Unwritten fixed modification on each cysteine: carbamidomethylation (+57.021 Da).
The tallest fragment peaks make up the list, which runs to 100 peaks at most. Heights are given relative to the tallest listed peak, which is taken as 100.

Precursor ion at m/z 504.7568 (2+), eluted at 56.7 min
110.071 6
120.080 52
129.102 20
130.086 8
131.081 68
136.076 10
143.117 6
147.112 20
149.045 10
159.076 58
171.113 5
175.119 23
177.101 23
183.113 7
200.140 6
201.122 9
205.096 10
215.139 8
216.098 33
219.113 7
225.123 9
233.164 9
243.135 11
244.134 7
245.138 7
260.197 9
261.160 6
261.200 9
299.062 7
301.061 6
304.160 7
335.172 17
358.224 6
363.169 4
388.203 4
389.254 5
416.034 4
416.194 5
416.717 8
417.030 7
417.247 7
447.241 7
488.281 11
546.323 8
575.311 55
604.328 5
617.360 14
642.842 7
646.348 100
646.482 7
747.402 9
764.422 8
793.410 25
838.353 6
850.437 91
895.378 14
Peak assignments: 175.119 = y(1) +R, 304.160 = y(2) +E, 417.247 = y(3) +L, 488.281 = y(4) +A, 575.311 = y(5) +S, 646.348 = y(6) +A, 793.410 = y(7) +F, 850.437 = y(8) +G, 159.076 = b(2) +SA, 216.098 = b(3) +G, 363.169 = b(4) +F, 388.203 = y(7)-H2O++, 416.717 = y(8)-H2O++, 416.194 = b(5)-H2O, 131.081 = a(2), 335.172 = a(4), 177.101 = int GF-CO, 205.096 = int GF, 215.139 = int LE-CO, 219.113 = int FA, 225.123 = int LE-H2O, 243.135 = int LE, 120.080 = immonium F
Peptide candidates:
1. SAGFASALER (confidence 0.99)
Chemical formula: C43H69N13O15
Calculated monoisotopic mass: 1007.5036 Da
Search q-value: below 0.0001
Source protein: 28S ribosomal protein S28, mitochondrial isoform X2 (Mrps28, A0A8C2MIG0)
Protein positions: 49-58
Organism: Cricetulus griseus

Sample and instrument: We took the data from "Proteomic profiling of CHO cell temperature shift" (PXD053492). The sample was taken from Cricetulus griseus. Sample details: strain: CHO-K1 (monoclonal antibody producing); material: cells; medium: SFM-II; treatment: temperature shift to 31 °C. Digestion of the proteins employed trypsin. Precursors were fragmented using HCD; instrument: Orbitrap Eclipse.